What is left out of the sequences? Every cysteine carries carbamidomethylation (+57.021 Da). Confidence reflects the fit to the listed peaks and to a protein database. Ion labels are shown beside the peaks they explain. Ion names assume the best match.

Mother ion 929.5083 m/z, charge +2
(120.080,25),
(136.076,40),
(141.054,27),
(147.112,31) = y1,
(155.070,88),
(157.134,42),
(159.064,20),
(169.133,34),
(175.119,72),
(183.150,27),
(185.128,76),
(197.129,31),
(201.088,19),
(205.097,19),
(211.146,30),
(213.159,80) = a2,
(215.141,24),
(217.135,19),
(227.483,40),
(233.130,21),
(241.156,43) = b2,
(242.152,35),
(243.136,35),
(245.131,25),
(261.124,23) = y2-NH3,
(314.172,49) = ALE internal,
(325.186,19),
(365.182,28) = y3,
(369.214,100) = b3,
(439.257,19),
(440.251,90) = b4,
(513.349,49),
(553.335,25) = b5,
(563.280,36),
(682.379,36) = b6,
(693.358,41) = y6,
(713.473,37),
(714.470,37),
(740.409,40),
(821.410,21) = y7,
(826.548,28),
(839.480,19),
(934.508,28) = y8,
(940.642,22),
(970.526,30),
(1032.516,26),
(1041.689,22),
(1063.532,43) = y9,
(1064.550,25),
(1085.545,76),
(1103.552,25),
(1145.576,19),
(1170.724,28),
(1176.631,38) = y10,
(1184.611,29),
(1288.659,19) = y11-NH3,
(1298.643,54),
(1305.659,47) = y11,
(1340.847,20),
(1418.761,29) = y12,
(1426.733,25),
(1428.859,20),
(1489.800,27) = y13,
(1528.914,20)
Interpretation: [Delta:H(2)C(2)]-TLQALEIELQSQLSMK
Chance of being right: 0.85
Modifications: an acetaldehyde adduct on the N-terminus; Calculated mass: 1856.9918 Da; Mass error: +5.5 ppm; Explained intensity: 35%; Neutral mass: 1857.002 Da; Residues whose order the peaks leave open: T1-L2, S11-L13, S14-M15

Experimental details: Sample species: Bos taurus. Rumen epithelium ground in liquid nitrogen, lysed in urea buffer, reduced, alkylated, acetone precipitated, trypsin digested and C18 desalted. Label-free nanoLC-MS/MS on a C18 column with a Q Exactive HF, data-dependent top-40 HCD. The sample: strain: Holstein; material: rumen epithelium. Cleavage enzyme: trypsin. Fragmentation: HCD; instrument: Q Exactive HF.